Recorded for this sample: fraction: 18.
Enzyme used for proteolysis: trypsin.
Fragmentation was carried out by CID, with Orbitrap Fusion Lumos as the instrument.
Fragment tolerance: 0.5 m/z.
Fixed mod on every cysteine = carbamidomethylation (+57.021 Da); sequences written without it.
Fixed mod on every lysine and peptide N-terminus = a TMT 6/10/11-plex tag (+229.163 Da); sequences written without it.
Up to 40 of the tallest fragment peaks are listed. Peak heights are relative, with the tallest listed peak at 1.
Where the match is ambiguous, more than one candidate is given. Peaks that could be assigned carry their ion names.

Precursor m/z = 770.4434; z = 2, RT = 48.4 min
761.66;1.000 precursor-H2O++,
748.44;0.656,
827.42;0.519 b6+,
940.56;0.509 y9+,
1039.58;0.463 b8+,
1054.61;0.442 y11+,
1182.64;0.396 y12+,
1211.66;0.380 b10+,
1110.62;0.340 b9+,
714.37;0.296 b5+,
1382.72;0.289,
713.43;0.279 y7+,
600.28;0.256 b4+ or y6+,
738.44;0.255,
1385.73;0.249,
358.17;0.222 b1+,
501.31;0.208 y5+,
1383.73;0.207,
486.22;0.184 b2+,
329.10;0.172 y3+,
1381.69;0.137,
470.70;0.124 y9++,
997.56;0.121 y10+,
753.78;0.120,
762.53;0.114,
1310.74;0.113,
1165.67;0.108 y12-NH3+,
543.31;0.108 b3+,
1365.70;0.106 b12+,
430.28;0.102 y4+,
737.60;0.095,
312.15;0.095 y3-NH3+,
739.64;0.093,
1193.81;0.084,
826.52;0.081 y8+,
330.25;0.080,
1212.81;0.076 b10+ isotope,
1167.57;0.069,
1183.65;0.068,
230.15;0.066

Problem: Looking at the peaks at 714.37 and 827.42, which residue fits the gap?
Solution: A residue mass of 113.08, that of leucine or isoleucine (L/I), matches the observed gap of 113.05.

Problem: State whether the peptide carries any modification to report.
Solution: No, there is none to report.

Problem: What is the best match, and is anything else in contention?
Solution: QQGGNIIVATPGR
Confidence: 99%

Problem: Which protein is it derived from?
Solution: ATP-dependent RNA helicase DDX55 (DDX55, Q8NHQ9), residues 132 to 144.

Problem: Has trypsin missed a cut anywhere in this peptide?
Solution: There are none.

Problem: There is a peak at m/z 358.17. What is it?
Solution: The ion observed at m/z 358.17 is b1+. It represents the first residue (Q), charge 1+.

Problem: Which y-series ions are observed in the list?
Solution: y3, y4, y5, y7, y8, y9, y10, y11 and y12.